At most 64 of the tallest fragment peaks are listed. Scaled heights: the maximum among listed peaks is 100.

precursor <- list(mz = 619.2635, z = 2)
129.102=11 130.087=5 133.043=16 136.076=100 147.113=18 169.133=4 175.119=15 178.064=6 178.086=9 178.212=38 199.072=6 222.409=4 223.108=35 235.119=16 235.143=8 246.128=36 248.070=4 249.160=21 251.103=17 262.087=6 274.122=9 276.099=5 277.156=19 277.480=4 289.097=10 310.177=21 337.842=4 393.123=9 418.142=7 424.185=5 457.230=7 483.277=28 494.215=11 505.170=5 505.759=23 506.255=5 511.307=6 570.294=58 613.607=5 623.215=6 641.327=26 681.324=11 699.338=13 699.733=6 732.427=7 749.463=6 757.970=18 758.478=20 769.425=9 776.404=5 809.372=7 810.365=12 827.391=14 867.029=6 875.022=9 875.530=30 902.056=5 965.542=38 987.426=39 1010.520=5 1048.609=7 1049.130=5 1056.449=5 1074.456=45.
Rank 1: YSC[Carbamidomethyl]QEPYYK
P(correct): 0.99
Theoretical neutral mass: 1236.5121 Da
Measured neutral mass: 1236.512 Da
Stretches of unproven order: P6-Y7
Fragment assignments: 147.113 y1 | 310.177 y2 | 570.294 y4 | 699.338 y5 | 827.391 y6 | 987.426 y7 | 494.215 y7^2+ | 1074.456 y8 | 251.103 b2 | 129.102 y1-H2O | 130.087 y1-NH3 | 681.324 y5-H2O | 810.365 y6-NH3 | 1056.449 y8-H2O | 393.123 b3-H2O | 223.108 a2 | 248.070 internal SC[Carbamidomethyl] | 289.097 internal C[Carbamidomethyl]Q | 418.142 internal C[Carbamidomethyl]QE | 424.185 internal PYY | 505.170 internal SC[Carbamidomethyl]QE | 133.043 imm. C(cam) | 136.076 imm. Y

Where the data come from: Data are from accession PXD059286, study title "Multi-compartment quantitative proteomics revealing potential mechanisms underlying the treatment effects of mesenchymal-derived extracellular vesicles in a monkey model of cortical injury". Taxonomy: Macaca mulatta. Enzyme: trypsin. Fragment spectra were generated by HCD and measured on Orbitrap Fusion Lumos.